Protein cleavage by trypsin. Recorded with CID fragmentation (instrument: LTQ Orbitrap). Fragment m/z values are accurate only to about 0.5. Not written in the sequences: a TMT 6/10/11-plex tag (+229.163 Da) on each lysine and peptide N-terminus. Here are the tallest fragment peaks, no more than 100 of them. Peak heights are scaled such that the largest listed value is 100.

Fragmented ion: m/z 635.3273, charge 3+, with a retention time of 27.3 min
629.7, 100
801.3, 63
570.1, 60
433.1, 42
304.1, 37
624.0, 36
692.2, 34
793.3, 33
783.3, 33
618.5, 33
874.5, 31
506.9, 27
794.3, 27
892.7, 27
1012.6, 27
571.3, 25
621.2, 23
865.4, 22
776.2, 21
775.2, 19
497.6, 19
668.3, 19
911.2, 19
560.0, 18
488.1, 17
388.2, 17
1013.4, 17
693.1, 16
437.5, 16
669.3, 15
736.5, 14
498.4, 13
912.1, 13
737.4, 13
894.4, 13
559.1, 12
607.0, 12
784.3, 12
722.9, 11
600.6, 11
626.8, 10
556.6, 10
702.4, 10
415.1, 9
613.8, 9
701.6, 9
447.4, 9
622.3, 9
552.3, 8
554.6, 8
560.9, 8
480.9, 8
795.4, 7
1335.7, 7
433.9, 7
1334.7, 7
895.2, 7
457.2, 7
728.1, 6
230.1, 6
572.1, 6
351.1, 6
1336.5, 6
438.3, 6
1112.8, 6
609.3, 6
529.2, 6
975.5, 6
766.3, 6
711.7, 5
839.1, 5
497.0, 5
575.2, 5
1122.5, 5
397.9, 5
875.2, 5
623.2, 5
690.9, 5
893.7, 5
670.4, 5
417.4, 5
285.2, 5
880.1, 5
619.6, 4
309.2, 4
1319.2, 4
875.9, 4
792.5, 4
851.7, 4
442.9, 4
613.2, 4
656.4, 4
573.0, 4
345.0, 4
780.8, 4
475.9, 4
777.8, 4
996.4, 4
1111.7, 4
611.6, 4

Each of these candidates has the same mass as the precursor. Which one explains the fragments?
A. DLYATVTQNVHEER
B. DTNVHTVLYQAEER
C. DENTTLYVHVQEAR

A, which is DLYATVTQNVHEER.

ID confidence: 99%
Fragment assignments:
mz,ion
304.1,y2
345.0,b1
415.1,y3-H2O
433.1,y3
488.1,b7-H2O^2+
497.6,b7^2+ or y8-H2O^2+
506.9,y8^2+
552.3,b8-H2O^2+ or y4-H2O
556.6,y9^2+
570.1,y4
571.3,y4 isotope
607.0,y10^2+
618.5,b9^2+
621.2,b3
622.3,b3 isotope
668.3,b10^2+
692.2,b4
693.1,b4 isotope
736.5,b11^2+
766.3,y6-NH3
775.2,b5-H2O
783.3,y6
784.3,y6 isotope
793.3,b5
801.3,b12^2+
865.4,b13^2+
874.5,b6-H2O
894.4,y7-NH3
895.2,y7-NH3 isotope
911.2,y7
912.1,y7 isotope
1012.6,y8
1013.4,y8 isotope
1334.7,b10
1335.7,b10 isotope